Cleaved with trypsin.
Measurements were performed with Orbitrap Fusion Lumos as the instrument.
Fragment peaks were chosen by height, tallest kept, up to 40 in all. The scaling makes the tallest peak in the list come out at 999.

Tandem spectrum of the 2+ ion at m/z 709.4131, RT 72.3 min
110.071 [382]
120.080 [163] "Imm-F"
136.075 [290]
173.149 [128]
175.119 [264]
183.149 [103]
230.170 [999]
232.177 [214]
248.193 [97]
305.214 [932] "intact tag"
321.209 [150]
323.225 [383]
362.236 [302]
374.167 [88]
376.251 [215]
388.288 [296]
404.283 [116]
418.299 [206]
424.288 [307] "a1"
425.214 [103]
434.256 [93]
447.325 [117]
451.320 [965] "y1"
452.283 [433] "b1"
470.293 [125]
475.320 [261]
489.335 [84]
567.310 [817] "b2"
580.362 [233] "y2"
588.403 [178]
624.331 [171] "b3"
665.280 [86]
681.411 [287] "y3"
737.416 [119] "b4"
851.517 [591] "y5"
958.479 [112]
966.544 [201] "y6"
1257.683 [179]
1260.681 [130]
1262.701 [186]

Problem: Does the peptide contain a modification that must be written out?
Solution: Yes. To report: a TMTpro tag on the N-terminus, deamidation on N2 and a TMTpro tag on K7.

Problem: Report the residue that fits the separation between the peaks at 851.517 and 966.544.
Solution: Measured gap 115.027 versus residue mass 115.027: a match to asparagine (N) with deamidation.

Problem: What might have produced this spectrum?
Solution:
  [+304.2071]-FN[+0.9840]GITEK[+304.2071] [99%]

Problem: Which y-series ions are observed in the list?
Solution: y1, y2, y3, y5 and y6.